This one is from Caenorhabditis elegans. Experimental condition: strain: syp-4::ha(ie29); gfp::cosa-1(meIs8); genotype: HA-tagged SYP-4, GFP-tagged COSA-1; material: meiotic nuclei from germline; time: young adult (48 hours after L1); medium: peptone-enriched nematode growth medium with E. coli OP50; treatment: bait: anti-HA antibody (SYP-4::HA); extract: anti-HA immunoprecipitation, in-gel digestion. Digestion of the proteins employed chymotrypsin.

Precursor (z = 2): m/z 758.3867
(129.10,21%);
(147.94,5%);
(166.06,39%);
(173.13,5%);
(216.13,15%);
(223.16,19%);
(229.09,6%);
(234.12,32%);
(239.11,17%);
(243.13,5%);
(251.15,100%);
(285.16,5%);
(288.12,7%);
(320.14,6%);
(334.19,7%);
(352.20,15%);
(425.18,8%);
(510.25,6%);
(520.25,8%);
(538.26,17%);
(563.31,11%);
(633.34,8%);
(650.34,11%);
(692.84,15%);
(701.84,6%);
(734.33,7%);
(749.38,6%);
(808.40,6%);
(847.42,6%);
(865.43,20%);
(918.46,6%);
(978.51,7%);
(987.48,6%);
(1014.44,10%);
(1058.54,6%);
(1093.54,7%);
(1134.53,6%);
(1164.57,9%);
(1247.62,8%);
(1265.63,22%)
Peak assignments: 563.31 [y5], 650.34 [y6 +S], 808.40 [y8 +GT], 865.43 [y9 +G], 978.51 [y10 +I], 1093.54 [y11 +D], 1164.57 [y12 +A], 1265.63 [y13 +T], 701.84 [y14^2 +H], 251.15 [b2 +IH], 352.20 [b3 +T], 538.26 [b5 +AD], 692.84 [b14^2], 243.13 [y2-H2O], 847.42 [y9-H2O], 1247.62 [y13-H2O], 334.19 [b3-H2O], 520.25 [b5-H2O], 633.34 [b6-H2O], 223.16 [a2], 749.38 [parent-H2O^2], 216.13 [SK internal], 239.11 [HT internal], 288.12 [TAD internal], 425.18 [HTAD internal]
First choice: IHTADIGGTSKSSEL (0.99)
Calculated mass: 1514.7577 Da
Precursor mass error: +0.8 ppm
Explained intensity: 68%
From protein: Isocitrate dehydrogenase [NAD] subunit, mitochondrial (idhg-1, Q20049)
Measured neutral mass: 1514.759 Da
Order not fixed by the main ion series: G8-T9, K11-E14